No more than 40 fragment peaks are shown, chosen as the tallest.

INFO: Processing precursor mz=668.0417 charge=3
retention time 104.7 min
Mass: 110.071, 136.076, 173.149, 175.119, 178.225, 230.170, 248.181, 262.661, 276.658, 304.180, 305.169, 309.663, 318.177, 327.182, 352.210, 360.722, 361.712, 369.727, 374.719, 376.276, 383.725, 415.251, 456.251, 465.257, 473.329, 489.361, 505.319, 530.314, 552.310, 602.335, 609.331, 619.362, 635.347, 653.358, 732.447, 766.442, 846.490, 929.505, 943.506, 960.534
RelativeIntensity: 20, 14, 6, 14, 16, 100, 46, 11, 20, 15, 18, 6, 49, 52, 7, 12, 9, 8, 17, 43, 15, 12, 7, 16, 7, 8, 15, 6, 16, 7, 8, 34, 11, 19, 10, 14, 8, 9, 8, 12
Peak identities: 376.276 y1; 505.319 y2; 619.362 y3; 732.447 y4; 846.490 y5; 960.534 y6; 415.251 b2; 552.310 b3; 276.658 b3^2; 653.358 b4; 327.182 b4^2; 766.442 b5; 383.725 b5^2; 929.505 b6; 465.257 b6^2; 602.335 y3-NH3; 943.506 y6-NH3; 635.347 b4-H2O; 318.177 b4-H2O^2; 374.719 b5-H2O^2; 456.251 b6-H2O^2; 110.071 Imm-H; 136.076 Imm-Y; 230.170 intact tag
ID: (tmt)-ANHTIYINNLNEK(tmt)
ID confidence: 99%
PTMs: a TMT 6/10/11-plex tag on the N-terminus and a TMT 6/10/11-plex tag on K13 | Chemical formula: C83[13C]8H146N22[15N]2O26 | Error: -0.8 ppm | Bond coverage: 11 of 12 | From protein: U1 small nuclear ribonucleoprotein A (Snrpa, Q62189) | Observed mass: 2001.103 Da | Order not fixed by the main ion series: A1-N2

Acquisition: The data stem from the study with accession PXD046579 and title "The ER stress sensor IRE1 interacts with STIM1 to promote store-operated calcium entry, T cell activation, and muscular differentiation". Taxon: Mus musculus. Sample details: strain: mouse embryonic fibroblasts; material: cells; medium: 25 mM glucose medium; extract: Fe-NTA phosphopeptide enrichment; mixed genotypes: IRE1 knockout and IRE1 knockout with IRE1-HA re-expression. The proteins underwent trypsin digestion. The instrument was Orbitrap Fusion Lumos, and the fragmentation method was HCD.